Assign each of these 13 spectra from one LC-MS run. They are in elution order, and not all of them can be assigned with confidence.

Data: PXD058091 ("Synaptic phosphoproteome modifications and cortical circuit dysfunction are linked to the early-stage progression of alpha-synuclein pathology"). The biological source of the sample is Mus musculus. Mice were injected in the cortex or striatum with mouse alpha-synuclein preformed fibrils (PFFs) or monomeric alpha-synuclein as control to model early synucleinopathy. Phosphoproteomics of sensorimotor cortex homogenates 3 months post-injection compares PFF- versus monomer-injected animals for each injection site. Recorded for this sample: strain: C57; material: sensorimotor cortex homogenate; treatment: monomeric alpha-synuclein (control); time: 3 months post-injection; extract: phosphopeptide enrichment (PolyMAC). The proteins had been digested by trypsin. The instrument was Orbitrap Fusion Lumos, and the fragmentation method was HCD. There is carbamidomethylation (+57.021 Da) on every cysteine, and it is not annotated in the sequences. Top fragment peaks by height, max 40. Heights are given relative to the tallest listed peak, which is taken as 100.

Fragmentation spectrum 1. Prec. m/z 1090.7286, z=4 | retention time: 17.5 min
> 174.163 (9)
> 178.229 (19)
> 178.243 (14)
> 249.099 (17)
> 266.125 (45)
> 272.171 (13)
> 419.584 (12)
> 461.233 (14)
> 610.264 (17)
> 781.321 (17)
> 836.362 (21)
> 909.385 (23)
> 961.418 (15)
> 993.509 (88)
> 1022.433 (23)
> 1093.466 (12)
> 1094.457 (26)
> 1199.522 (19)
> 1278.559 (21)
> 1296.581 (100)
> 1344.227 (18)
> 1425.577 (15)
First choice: HQSEQGNQGQESDSEAEGEDKAAGSKEHIPHTEQQDQEGK
Match probability: 90%
Not ruled out: nothing close
Fragment ions:
y11: 1296.581
b2: 266.125
b10: 1094.457
b8: 909.385
y11-18: 1278.559
y10: 1199.522
b7: 781.321
b2-17: 249.099
b5: 610.264
b13: 1425.577
y8: 961.418
y4: 461.233

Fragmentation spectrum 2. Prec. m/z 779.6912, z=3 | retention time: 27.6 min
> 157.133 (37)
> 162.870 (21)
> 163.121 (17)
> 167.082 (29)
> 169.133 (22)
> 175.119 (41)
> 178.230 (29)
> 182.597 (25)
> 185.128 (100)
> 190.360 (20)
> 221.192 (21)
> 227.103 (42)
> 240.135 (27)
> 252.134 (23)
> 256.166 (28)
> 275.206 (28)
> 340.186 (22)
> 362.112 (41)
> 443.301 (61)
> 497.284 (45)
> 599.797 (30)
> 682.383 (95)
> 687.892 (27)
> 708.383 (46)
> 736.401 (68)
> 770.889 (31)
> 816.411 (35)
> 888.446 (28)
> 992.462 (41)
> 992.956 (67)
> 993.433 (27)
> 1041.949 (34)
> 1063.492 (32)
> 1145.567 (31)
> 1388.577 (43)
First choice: IAAPELQKGDS[Phospho]DSEEDEPAKK
Match probability: 45%
Not ruled out: IAAPELQKGDSDS[Phospho]EEDEPAKK - 45%
Fragment ions (top candidate):
b2: 185.128
y18-98(2+) isotope: 992.956
y4: 443.301
y13-98: 1388.577
y18-98(2+): 992.462
a2: 157.133
y7: 816.411
y20-98(2+): 1063.492
b3: 256.166
y2: 275.206
internal AAP: 240.135
internal PEL: 340.186

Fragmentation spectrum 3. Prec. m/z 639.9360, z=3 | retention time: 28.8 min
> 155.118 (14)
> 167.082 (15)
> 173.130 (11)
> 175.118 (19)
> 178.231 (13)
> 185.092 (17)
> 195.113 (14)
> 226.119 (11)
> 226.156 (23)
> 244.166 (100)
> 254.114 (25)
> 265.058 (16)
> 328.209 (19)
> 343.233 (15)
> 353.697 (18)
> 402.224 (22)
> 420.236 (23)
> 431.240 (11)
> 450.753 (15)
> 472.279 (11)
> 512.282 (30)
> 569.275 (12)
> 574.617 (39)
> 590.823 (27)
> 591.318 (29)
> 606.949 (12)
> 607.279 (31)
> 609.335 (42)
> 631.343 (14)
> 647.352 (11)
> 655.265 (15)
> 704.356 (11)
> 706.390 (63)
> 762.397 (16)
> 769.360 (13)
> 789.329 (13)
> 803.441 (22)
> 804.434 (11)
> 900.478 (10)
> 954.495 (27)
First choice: S[Phospho]PSADQSLDDS[Phospho]PSKVPK
Match probability: 75%
Not ruled out: SPSADQS[Phospho]LDDS[Phospho]PSKVPK - 10%; SPS[Phospho]ADQSLDDS[Phospho]PSKVPK - 5%
Fragment ions (top candidate):
y2: 244.166
p-98(3+): 607.279
y9-98: 954.495
b3-98: 254.114
y2-18: 226.156
y8-98(2+): 420.236
y6(2+): 328.209
b2: 265.058
y3: 343.233
b2-98: 167.082
b7-98: 655.265

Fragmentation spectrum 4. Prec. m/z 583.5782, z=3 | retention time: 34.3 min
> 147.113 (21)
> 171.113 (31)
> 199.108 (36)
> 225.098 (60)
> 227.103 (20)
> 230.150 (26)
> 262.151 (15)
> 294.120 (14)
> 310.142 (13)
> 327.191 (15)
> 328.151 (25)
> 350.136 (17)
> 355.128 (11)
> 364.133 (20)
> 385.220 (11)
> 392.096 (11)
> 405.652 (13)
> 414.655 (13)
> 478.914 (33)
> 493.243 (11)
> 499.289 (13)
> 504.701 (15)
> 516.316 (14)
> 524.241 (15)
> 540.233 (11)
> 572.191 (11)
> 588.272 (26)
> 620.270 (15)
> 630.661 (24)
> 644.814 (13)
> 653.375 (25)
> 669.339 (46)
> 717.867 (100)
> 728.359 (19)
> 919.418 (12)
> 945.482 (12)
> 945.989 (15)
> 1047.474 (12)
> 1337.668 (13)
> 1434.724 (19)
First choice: RLDVEDS[Phospho]SFDQDSR
Match probability: 50%
Not ruled out: RLDVEDSS[Phospho]FDQDSR - 40%
Fragment ions (top candidate):
b6: 728.359
y5: 620.270
y2: 262.151
b3: 385.220

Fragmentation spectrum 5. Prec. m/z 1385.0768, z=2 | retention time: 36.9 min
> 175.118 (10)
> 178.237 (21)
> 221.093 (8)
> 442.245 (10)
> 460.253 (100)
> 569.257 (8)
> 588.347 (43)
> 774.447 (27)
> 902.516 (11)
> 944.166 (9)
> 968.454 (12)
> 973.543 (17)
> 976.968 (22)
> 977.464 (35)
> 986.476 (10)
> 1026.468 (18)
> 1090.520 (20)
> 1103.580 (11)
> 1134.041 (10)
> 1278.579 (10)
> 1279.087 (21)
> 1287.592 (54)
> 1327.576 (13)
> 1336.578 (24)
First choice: GYSS[Phospho]PEPDIQDS[Phospho]SGSEAQSVKPSTR
Match probability: 20%
Not ruled out: GYSS[Phospho]PEPDIQDSSGS[Phospho]EAQSVKPSTR - 15%; GYSS[Phospho]PEPDIQDSS[Phospho]GSEAQSVKPSTR - 10%; GYS[Phospho]S[Phospho]PEPDIQDSSGSEAQSVKPSTR - 10%
Fragment ions (top candidate):
y4: 460.253
y5: 588.347
y7: 774.447
y9: 973.543
y1: 175.118
y4-18: 442.245
internal PDIQD: 569.257
b2: 221.093

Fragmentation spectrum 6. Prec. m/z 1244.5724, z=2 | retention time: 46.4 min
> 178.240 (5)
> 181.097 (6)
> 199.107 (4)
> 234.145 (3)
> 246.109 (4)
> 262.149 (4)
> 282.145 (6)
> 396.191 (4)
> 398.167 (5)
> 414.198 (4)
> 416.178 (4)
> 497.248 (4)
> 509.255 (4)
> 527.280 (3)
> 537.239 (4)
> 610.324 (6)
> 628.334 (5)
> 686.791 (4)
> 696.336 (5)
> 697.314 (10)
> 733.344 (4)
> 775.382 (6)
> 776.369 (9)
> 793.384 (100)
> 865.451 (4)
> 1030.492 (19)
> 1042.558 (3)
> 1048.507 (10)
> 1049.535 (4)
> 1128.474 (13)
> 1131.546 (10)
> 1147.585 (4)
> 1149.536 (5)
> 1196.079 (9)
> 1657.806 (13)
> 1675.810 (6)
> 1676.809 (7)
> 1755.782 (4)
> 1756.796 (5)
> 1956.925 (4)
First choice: SGTSTPTTPGSTAITPGT[Phospho]PPSYSSR
Match probability: 80%
Not ruled out: SGTSTPTTPGSTAIT[Phospho]PGTPPSYSSR - 5%
Fragment ions (top candidate):
y7: 793.384
y10-98: 1030.492
y17-98: 1657.806
y10: 1128.474
y11-98: 1131.546
y7-17: 776.369
internal TP-18: 181.097
internal PPS: 282.145
y7-18: 775.382
y6: 696.336
y17 isotope: 1756.796
y2: 262.149
b3: 246.109
b5-18: 416.178
y17: 1755.782
internal PGSTA: 414.198
internal TP: 199.107
b8: 733.344
internal PGSTAI: 527.280

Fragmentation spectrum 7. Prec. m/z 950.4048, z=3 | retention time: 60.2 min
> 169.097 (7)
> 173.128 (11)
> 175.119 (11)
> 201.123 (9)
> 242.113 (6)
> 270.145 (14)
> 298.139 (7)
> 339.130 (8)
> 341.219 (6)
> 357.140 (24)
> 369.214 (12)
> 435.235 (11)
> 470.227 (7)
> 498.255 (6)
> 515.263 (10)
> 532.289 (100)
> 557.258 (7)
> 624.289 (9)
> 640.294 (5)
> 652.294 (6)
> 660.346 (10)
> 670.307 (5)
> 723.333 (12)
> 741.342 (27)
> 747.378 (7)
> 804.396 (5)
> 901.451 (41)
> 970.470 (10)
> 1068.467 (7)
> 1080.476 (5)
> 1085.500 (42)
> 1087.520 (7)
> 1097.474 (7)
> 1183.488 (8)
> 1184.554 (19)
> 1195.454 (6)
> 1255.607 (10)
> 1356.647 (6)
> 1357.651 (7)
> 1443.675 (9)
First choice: TVS[Phospho]VEGDAPGSDLSTAVDS[Phospho]PGSQPPYR
Match probability: 80%
Not ruled out: TVSVEGDAPGS[Phospho]DLSTAVDS[Phospho]PGSQPPYR - 10%; T[Phospho]VSVEGDAPGSDLSTAVDS[Phospho]PGSQPPYR - 5%
Fragment ions (top candidate):
y4: 532.289
y10-98: 1085.500
y8: 901.451
b8-98: 741.342
internal PGSD: 357.140
b3-98: 270.145
b4-98: 369.214
a2: 173.128
y3: 435.235
y1: 175.119
y9-98: 970.470
y12-98: 1255.607
y5: 660.346
y4-17: 515.263
y14-98: 1443.675
b2: 201.123
y10: 1183.488
internal PGSDLS: 557.258
internal AP: 169.097
b12-98: 1097.474
y13-98 isotope: 1357.651
y6: 747.378
internal PGSDL: 470.227
y13-98: 1356.647
internal PGS: 242.113
b12: 1195.454
b5-98: 498.255
y7: 804.396
b7-98: 670.307

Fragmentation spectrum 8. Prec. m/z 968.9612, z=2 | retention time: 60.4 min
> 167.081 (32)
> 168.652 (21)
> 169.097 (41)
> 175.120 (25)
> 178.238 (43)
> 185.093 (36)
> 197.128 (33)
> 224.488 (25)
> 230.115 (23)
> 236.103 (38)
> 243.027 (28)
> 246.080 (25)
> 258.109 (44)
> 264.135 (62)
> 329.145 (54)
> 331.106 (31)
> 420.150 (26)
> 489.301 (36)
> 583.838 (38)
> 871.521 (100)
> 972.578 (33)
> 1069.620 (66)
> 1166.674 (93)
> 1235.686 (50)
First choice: STCAPSS[Phospho]PPTPATLGATIK
Match probability: 75%
Not ruled out: STCAPS[Phospho]SPPTPATLGATIK - 10%
Fragment ions (top candidate):
y9: 871.521
y12: 1166.674
y11: 1069.620
y13-98: 1235.686
internal AP: 169.097
y12(2+): 583.838
internal PS: 185.093
y5: 489.301
internal PS-18: 167.081
b3-18: 331.106
b4: 420.150
internal GAT: 230.115

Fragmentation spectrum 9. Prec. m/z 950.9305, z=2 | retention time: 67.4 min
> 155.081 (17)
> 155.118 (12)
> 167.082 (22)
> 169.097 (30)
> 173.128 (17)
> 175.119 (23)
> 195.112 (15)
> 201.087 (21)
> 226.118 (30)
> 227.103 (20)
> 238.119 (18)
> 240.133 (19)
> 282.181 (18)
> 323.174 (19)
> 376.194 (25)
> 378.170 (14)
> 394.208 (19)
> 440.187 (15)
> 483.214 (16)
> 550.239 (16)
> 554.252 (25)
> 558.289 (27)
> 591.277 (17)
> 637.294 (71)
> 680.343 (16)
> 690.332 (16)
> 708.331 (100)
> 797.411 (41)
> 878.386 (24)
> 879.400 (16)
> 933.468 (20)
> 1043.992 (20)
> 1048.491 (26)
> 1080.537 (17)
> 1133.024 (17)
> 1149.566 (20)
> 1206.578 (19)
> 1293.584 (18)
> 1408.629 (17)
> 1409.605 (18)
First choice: VLS[Phospho]LDSGTVACLNDSNR
Match probability: 90%
Not ruled out: nothing close
Fragment ions:
y9: 1048.491
y3: 376.194
y7: 878.386
y1: 175.119
y12: 1293.584
b3-98: 282.181
y13: 1408.629

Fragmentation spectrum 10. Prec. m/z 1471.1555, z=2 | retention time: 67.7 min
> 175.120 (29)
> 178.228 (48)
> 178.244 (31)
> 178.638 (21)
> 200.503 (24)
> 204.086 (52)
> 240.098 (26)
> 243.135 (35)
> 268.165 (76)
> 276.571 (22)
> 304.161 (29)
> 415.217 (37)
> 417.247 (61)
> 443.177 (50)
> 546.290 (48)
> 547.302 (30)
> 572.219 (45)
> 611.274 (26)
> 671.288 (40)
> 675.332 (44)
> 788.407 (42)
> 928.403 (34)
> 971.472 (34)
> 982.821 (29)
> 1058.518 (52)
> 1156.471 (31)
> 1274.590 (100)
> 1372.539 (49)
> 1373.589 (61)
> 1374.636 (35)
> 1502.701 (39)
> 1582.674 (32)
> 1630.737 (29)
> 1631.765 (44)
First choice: ATLEQPETDEVEQVSESNS[Phospho]IEELER
Match probability: 75%
Not ruled out: ATLEQPETDEVEQVSES[Phospho]NSIEELER - 10%
Fragment ions (top candidate):
y11-98: 1274.590
b3-18: 268.165
y3: 417.247
y9-98: 1058.518
internal PETD: 443.177
y11: 1372.539
y4: 546.290
internal PETDE: 572.219
y5: 675.332
y6: 788.407
internal PETDEV: 671.288
b4: 415.217
internal LE: 243.135
y8-98: 971.472
y13-17: 1582.674
y9: 1156.471
y14-98: 1630.737
y1: 175.120
y2: 304.161

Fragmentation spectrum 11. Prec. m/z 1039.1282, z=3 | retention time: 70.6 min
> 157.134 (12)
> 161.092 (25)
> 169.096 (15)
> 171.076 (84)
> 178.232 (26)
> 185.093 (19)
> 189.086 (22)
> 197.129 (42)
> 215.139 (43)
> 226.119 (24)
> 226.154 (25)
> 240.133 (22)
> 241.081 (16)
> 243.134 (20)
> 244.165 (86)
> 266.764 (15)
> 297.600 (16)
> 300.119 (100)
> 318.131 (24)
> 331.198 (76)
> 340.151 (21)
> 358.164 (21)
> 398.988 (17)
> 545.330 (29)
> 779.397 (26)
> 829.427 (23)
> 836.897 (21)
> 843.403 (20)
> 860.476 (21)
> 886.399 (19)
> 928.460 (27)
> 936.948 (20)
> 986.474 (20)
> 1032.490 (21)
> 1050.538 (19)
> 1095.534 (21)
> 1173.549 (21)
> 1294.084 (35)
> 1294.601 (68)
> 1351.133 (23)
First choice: STELGSDYYELSDSRGS[Phospho]AQESLDTISPK
Match probability: 40%
Not ruled out: STELGSDYYELSDS[Phospho]RGSAQESLDTISPK - 30%; STELGSDYYELSDSRGSAQES[Phospho]LDTISPK - 15%
Fragment ions (top candidate):
b3-18: 300.119
y2: 244.165
b2-18: 171.076
y3: 331.198
internal TI: 215.139
internal TI-18: 197.129
y24-98(2+): 1294.084
y5: 545.330
y15-98(2+): 779.397
y2-18: 226.154
a2: 161.092
b3: 318.131
b2: 189.086
y8: 860.476
internal EL: 243.134
internal SP: 185.093

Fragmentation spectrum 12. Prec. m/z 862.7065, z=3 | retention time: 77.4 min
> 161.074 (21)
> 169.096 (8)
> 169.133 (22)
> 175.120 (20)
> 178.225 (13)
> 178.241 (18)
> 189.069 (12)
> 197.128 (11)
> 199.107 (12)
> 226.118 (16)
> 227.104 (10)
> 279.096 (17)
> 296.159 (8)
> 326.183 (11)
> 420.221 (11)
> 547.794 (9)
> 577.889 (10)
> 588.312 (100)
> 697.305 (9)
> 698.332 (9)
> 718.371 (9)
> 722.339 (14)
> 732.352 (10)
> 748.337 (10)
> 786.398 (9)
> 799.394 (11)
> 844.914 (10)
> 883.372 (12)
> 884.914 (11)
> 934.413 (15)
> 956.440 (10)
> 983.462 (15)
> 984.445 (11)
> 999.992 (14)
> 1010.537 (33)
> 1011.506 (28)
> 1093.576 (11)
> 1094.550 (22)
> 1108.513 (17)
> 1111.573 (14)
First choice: GMYDGPVFDLT[Phospho]TTPKGGT[Phospho]PAGSTR
Match probability: 45%
Not ruled out: GMYDGPVFDLTTT[Phospho]PKGGT[Phospho]PAGSTR - 30%; GMYDGPVFDLTT[Phospho]TPKGGT[Phospho]PAGSTR - 15%
Fragment ions (top candidate):
y6: 588.312
y11-98: 1010.537
y20-98(2+): 1011.506
internal PV-28: 169.133
a2: 161.074
y1: 175.120
y11: 1108.513
internal YD: 279.096
internal PAG: 226.118
y12-98: 1111.573
internal TP: 199.107
b2: 189.069
y9: 883.372
y17-98(2+): 884.914
internal PV: 197.128
y4: 420.221
internal PA: 169.096

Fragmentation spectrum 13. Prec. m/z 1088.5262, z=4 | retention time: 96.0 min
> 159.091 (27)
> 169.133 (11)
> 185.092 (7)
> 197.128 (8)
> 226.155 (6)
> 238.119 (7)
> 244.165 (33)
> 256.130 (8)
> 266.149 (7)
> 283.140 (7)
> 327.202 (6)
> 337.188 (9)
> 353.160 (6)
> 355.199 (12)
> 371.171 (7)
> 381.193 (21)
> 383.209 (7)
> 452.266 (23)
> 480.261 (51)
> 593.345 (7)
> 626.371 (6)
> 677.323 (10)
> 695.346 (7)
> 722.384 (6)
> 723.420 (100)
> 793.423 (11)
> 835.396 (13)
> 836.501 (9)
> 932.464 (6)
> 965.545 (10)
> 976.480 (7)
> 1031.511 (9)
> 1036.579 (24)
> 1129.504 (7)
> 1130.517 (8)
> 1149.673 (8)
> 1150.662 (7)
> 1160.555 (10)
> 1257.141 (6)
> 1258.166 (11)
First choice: VPSAPGQES[Phospho]PVPDTKSTPPTRNEPTT[Phospho]PSWLAEIPPWVPK
Match probability: 25%
Not ruled out: VPSAPGQES[Phospho]PVPDTKST[Phospho]PPTRNEPTTPSWLAEIPPWVPK - 15%; VPSAPGQES[Phospho]PVPDTKSTPPTRNEPTTPS[Phospho]WLAEIPPWVPK - 5%; VPSAPGQESPVPDTKST[Phospho]PPTRNEPTT[Phospho]PSWLAEIPPWVPK - 5%
Fragment ions (top candidate):
y6: 723.420
internal PPWV: 480.261
y2: 244.165
Imm-W: 159.091
y9: 1036.579
internal PPW: 381.193
b9-98: 835.396
b4: 355.199
a2: 169.133
y8: 965.545
b11-98: 1031.511
b4-18: 337.188
y7: 836.501
b2: 197.128
y10: 1149.673
internal PSA: 256.130
b11 isotope: 1130.517
b3-18: 266.149
b11: 1129.504
internal PPTRNE: 695.346
internal PGQ: 283.140
internal PSW: 371.171
internal PWV: 383.209
internal PS: 185.092
internal PSA-18: 238.119
y2-18: 226.155
internal PSW-18: 353.160
y5: 626.371
b10-98: 932.464
a4: 327.202